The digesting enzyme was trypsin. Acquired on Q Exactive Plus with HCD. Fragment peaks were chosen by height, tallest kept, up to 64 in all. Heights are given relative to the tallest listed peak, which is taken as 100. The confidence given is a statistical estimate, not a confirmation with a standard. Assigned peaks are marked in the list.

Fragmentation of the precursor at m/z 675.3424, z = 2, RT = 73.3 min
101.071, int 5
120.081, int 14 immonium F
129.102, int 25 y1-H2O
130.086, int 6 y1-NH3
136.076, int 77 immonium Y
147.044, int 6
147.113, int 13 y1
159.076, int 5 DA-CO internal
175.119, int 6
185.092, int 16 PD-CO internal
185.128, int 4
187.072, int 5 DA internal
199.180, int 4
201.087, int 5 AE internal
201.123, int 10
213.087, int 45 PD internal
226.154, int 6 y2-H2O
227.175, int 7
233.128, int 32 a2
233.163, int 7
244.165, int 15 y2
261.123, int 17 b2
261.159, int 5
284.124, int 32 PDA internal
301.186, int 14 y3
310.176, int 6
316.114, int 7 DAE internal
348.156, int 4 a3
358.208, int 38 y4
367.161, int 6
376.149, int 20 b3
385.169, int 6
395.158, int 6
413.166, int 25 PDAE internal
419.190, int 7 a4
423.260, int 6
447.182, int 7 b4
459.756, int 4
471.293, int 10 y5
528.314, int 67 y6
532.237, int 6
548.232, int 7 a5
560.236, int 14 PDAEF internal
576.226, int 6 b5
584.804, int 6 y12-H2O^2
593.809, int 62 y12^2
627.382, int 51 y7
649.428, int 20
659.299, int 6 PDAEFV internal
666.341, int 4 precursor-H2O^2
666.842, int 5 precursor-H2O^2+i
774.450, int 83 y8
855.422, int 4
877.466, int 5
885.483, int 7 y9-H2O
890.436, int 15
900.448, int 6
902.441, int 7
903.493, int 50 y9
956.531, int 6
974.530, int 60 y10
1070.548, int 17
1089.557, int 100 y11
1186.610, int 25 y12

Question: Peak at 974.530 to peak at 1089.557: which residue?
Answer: The step is 115.027; aspartate (D) has residue mass 115.027 and matches it.

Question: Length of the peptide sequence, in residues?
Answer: Number of residues: 13.

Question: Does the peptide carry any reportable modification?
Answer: None to report.

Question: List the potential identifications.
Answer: YPDAEFVGIGGPK 0.99